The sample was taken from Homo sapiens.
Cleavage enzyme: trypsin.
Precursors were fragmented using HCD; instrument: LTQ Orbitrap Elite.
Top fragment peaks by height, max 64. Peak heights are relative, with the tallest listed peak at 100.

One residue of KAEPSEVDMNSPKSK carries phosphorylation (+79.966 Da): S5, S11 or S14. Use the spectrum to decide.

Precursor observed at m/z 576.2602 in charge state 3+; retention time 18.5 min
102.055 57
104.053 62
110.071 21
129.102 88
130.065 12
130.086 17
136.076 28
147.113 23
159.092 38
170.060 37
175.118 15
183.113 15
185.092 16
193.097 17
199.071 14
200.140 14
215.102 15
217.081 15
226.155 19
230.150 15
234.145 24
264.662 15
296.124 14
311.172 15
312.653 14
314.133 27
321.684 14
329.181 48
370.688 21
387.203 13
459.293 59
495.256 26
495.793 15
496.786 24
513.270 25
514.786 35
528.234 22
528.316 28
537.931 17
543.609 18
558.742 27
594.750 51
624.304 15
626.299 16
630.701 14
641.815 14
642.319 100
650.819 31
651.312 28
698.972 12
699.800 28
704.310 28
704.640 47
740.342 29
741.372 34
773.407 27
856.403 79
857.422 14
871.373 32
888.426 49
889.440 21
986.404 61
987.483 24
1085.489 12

It is S11, and not S14, that fits y4++ at 230.150, y2 at 234.145 and y4 at 459.293. The evidence from b6 at 642.319, b8 at 856.403 and y8 at 986.404 fits S11 and not S5. The site turns out to be S11: KAEPSEVDMNS(+79.97)PKSK.

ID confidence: 99%
Explained peaks: imm. E at 102.055; imm. M at 104.053; y1-H2O at 129.102; y1-NH3 at 130.086; y1 at 147.113; b2-NH3 at 183.113; int. PS at 185.092; int. SE-H2O at 199.071; b2 at 200.140; int. VD at 215.102; int. SE at 217.081; int. PK at 226.155; y4++ at 230.150; y2 at 234.145; y5-H3PO4++ at 264.662; int. EPS-H2O at 296.124; b3-H2O at 311.172; b6-H2O++ at 312.653; int. EPS at 314.133; y6-H3PO4++ at 321.684; b3 at 329.181; y7-H3PO4++ at 387.203; y4 at 459.293; b5-H2O at 495.256; b5 at 513.270; int. PSEVD at 528.234; y5-H3PO4 at 528.316; parent-H3PO4+++ at 543.609; b6-H2O at 624.304; y5 at 626.299; b6 at 642.319; y12-H3PO4++ at 650.819; y12++ at 699.800; y6 at 740.342; b7 at 741.372; y7-H3PO4 at 773.407; b8 at 856.403; y7 at 871.373; y8-H3PO4 at 888.426; y8 at 986.404; y9-H3PO4 at 987.483; y9 at 1085.489